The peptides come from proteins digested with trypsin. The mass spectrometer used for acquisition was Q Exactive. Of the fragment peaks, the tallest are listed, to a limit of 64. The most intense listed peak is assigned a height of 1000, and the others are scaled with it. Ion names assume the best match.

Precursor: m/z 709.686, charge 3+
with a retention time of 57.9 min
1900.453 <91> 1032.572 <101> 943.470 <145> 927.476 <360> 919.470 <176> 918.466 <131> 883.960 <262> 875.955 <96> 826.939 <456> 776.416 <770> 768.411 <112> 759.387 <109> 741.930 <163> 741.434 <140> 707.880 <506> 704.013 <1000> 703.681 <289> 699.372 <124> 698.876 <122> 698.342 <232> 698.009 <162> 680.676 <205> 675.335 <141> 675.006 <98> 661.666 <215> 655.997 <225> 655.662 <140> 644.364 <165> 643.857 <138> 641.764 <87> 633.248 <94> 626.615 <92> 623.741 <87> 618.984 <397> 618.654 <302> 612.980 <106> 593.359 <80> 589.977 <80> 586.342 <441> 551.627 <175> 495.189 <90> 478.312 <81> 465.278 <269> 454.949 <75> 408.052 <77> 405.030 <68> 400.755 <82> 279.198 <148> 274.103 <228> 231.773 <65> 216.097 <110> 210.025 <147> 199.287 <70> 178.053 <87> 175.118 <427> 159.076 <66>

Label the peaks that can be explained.
- y1+, 175.118
- int NT, 216.097
- b3+, 274.103
- y4++, 279.198
- y6++, 400.755
- y7++, 465.278
- y9++, 586.342
- y15+++, 618.654
- y15+++ isotope, 618.984
- y10++, 643.857
- y10++ isotope, 644.364
- y16+++, 661.666
- y17+++, 680.676
- y11-H2O++, 698.876
- y11-NH3++, 699.372
- prec-H2O+++, 703.681
- prec-NH3+++, 704.013
- y11++, 707.880
- y12++, 776.416
- y13++, 826.939
- y14++, 883.960
- y15-H2O++, 918.466
- y15++, 927.476

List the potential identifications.
SGESNTHQDIEEKDRLLR - 0.99